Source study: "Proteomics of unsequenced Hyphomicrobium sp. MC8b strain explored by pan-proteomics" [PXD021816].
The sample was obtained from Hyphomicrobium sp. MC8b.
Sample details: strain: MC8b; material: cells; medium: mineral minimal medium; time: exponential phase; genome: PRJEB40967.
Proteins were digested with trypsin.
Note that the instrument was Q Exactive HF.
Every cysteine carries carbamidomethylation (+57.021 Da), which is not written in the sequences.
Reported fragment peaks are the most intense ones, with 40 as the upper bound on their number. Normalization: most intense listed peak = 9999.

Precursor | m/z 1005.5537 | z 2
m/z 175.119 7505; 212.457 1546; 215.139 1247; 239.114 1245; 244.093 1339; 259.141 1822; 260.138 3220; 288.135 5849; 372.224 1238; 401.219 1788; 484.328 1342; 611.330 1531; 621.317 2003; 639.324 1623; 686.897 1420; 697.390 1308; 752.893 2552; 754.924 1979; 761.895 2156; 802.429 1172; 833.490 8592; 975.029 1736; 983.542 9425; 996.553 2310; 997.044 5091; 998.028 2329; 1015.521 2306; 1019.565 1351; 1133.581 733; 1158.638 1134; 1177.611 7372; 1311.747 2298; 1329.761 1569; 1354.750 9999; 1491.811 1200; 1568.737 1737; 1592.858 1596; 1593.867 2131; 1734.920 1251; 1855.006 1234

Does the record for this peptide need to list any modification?
None.

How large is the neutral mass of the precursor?
2009.093 Da = 2 × (m/z − 1.00728).

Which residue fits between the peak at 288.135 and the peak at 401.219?
They sit 113.084 apart, and that matches leucine or isoleucine (L/I) (residue mass 113.084).

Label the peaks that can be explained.
m/z 175.119: y1 +R
m/z 833.490: y7
m/z 1019.565: y9 +AD
m/z 754.924: y13++
m/z 288.135: b2 +TW
m/z 401.219: b3 +I
m/z 639.324: b5 +TH
m/z 1177.611: b10
m/z 761.895: b13++ +IMT
m/z 259.141: y2-NH3
m/z 372.224: y3-NH3
m/z 1158.638: y10-NH3
m/z 1354.750: y12-NH3
m/z 1491.811: y13-NH3
m/z 1592.858: y14-NH3
m/z 621.317: b5-H2O
m/z 752.893: b13-H2O++
m/z 802.429: b14-H2O++
m/z 260.138: a2
m/z 611.330: a5
m/z 996.553: p-H2O++
m/z 997.044: p-NH3++
m/z 215.139: int IT
m/z 239.114: int TH
m/z 1593.867: y14-NH3 M+1

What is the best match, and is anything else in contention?
TWITHPVRADIMTVLTR (firm, 99%)